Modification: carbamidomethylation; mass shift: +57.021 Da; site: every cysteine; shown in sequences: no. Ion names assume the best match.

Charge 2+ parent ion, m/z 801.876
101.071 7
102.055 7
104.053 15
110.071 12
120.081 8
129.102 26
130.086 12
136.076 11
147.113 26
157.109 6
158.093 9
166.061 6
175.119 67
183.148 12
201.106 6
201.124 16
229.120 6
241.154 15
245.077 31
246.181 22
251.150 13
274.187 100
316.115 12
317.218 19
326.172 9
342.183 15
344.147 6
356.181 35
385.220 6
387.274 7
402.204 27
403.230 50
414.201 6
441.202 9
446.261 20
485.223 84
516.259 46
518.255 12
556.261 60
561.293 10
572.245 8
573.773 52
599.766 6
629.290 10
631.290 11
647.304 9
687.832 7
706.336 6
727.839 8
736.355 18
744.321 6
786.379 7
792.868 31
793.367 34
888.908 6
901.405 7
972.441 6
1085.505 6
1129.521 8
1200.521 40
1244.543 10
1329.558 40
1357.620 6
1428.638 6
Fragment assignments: 175.12 is y1, 274.19 is y2, 403.23 is y3, 518.26 is y4, 647.30 is y5, 402.20 is y6^2, 516.26 is y8^2, 573.77 is y9^2, 631.29 is y10^2, 687.83 is y11^2, 736.36 is y12^2, 342.18 is b3, 572.25 is b5, 1085.51 is b9, 1200.52 is b10, 1329.56 is b11, 1428.64 is b12, 157.11 is y1-18, 158.09 is y1-17, 385.22 is y3-18, 629.29 is y5-18, 786.38 is y6-17, 901.41 is y7-17, 1129.52 is y9-17, 1244.54 is y10-17, 1357.62 is y11-17, 727.84 is y12-17^2, 201.11 is a2, 792.87 is precursor-18^2, 793.37 is precursor-17^2, 201.12 is internal LD-28, 229.12 is internal LD, 245.08 is internal ED, 326.17 is internal PLD, 344.15 is internal LDD, 102.06 is immonium E, 104.05 is immonium M
Suggested sequence: MPLDDLDREDEVR [99%]
Mods: none | Molecular formula: C65H107N19O26S | Monoisotopic mass: 1601.7355 Da | Intensity explained: 62% | Bond coverage: 11 of 12 | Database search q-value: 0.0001 | Observed mass: 1601.737 Da | Order not fixed by the main ion series: L6-D7

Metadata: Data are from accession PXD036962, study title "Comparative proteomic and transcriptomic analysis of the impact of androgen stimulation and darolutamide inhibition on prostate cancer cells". The origin of the sample is Homo sapiens. Conditions of this sample: strain: VCaP; material: prostate cancer cell line. Proteolysis: trypsin. Mass spectrometer Q Exactive Plus, fragmentation HCD.